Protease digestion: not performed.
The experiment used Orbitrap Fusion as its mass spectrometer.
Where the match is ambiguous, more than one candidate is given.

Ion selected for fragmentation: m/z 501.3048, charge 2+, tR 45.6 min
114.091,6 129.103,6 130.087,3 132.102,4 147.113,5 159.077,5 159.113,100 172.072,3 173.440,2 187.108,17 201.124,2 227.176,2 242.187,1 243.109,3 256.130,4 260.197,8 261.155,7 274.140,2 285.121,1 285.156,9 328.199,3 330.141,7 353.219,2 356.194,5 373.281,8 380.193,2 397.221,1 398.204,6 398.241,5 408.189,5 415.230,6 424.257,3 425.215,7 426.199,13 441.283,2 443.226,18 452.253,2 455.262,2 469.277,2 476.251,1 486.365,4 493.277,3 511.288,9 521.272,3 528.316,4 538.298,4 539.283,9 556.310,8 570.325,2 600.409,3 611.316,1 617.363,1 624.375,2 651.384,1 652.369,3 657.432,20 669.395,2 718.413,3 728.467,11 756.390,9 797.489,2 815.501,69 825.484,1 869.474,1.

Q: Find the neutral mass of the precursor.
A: 1000.595 Da, calculated as (m/z − 1.00728) × 2.

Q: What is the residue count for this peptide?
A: 10 residues.

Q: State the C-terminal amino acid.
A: Lysine [K].

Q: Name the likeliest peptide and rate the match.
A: SVSAGNLILK
Confidence: very strong, 99%

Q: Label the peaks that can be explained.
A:
147.113 → y1
260.197 → y2
373.281 → y3
486.365 → y4
600.409 → y5
657.432 → y6
728.467 → y7
815.501 → y8
187.108 → b2
274.140 → b3
129.103 → y1-18
130.087 → y1-17
242.187 → y2-18
797.489 → y8-18
256.130 → b3-18
611.316 → b7-18
159.113 → a2
159.077 → internal SA
172.072 → internal GN
227.176 → internal LI
243.109 → internal AGN
285.156 → internal GNL
330.141 → internal SAGN
356.194 → internal AGNL
398.241 → internal GNLI

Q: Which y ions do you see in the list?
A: y1, y2, y3, y4, y5, y6, y7 and y8.